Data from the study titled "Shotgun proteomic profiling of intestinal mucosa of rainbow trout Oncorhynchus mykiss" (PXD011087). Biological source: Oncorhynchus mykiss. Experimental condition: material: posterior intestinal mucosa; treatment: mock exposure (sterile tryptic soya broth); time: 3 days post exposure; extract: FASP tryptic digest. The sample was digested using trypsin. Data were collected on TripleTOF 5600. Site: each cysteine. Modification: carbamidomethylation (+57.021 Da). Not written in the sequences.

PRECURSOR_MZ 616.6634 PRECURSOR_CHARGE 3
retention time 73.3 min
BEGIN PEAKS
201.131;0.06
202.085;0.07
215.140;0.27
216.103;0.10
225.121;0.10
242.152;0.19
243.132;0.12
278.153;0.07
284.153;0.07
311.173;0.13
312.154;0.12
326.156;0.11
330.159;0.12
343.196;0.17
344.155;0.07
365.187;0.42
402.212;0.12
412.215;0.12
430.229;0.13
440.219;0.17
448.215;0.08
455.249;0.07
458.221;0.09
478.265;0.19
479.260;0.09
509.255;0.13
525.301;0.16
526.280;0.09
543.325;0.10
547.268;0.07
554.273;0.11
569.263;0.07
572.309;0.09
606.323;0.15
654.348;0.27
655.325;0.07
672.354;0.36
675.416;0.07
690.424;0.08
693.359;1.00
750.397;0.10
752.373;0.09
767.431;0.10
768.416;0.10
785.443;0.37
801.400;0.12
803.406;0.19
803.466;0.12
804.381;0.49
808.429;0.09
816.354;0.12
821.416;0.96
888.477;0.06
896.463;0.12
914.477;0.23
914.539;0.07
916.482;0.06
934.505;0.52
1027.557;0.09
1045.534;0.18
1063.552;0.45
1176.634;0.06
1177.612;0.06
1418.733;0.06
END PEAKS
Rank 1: TLQSLEIELQSQISMK
Conf.: leaning
Could also be: TLQSLEIELQSQLSMK, doubtful
Precursor neutral mass: 1846.968 Da
Peaks accounted for under the best match:
| m/z | ion |
|---|---|
| 215.140 | b(2) |
| 225.121 | int(LE-18) |
| 243.132 | int(LE) |
| 278.153 | y(2) |
| 343.196 | b(3) |
| 344.155 | int(QSQ) |
| 365.187 | y(3) |
| 402.212 | y(7)-18(2+) |
| 412.215 | b(4)-18 |
| 430.229 | b(4) |
| 458.221 | int(QSLE) |
| 478.265 | y(4) |
| 525.301 | b(5)-18 |
| 526.280 | b(5)-17 |
| 606.323 | y(5) |
| 654.348 | b(6)-18 |
| 655.325 | b(6)-17 |
| 672.354 | b(6) |
| 693.359 | y(6) |
| 767.431 | b(7)-18 |
| 768.416 | b(7)-17 |
| 785.443 | b(7) |
| 803.406 | y(7)-18 |
| 804.381 | y(7)-17 |
| 808.429 | y(14)-18(2+) |
| 821.416 | y(7) |
| 896.463 | b(8)-18 |
| 914.477 | b(8) |
| 916.482 | y(8)-18 |
| 934.505 | y(8) |
| 1027.557 | b(9) |
| 1045.534 | y(9)-18 |
| 1063.552 | y(9) |
| 1176.634 | y(10) |
| 1418.733 | y(12) |